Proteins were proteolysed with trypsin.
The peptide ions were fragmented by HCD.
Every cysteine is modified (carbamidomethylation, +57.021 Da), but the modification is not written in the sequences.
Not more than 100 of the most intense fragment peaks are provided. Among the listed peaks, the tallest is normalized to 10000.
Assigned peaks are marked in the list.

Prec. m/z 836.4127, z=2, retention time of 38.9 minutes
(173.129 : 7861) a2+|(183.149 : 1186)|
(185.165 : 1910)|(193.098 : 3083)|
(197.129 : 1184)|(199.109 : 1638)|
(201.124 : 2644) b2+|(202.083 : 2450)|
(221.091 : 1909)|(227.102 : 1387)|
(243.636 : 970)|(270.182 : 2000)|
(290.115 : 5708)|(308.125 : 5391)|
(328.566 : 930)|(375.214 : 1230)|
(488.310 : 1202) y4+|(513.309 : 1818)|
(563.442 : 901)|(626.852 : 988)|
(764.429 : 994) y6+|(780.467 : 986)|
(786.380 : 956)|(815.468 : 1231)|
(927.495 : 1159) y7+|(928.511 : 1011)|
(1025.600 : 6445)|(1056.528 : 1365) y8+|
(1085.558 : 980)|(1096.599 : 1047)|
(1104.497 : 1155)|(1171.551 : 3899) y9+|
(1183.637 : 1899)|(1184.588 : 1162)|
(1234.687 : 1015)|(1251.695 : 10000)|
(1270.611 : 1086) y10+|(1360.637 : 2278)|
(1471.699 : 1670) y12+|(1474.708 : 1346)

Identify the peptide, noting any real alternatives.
{"SISNVDEYFELLDK": "confident"}

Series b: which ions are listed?
b2.

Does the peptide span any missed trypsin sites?
None were missed.

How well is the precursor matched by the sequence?
Error +4.1 ppm vs. calculated m/z 836.4092.

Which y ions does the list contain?
y4, y6, y7, y8, y9, y10 and y12.